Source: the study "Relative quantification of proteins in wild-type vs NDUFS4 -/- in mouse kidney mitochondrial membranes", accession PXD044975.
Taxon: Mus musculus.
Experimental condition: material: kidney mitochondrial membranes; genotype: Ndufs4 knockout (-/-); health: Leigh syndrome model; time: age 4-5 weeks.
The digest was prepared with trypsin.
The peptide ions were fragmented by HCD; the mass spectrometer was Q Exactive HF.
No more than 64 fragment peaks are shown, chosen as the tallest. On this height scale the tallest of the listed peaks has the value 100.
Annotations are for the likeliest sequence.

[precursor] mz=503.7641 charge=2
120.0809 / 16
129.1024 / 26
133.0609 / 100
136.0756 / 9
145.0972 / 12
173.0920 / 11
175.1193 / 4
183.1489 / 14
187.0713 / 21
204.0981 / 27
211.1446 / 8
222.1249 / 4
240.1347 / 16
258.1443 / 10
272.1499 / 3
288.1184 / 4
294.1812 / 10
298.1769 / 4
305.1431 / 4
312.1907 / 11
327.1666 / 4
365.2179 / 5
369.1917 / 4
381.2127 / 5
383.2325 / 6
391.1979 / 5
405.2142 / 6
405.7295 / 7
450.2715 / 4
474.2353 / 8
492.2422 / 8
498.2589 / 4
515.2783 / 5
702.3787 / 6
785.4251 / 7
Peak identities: 133.0609 y_1, 204.0981 y_2, 305.1431 y_3, 515.2783 y_5, 258.1443 b_2, 405.2142 b_3, 492.2422 b_4, 702.3787 b_6, 187.0713 y_2-17, 288.1184 y_3-17, 498.2589 y_5-17, 240.1347 b_2-18, 474.2353 b_4-18, 785.4251 b_7-18, 145.0972 internal TA-28, 173.0920 internal TA, 183.1489 internal PL-28, 211.1446 internal PL, 294.1812 internal PLT-18, 298.1769 internal SPL, 312.1907 internal PLT, 120.0809 Imm-F
Possible peptides:
1) EKFSPLTAN - 0.99
Formula: C45H71N11O15
Share of listed intensity explained: 78%
Bonds covered: 6 of 8
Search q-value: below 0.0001
Protein's organism: Mus musculus
Precursor neutral mass: 1005.514 Da
Specificity: one end was not made by the enzyme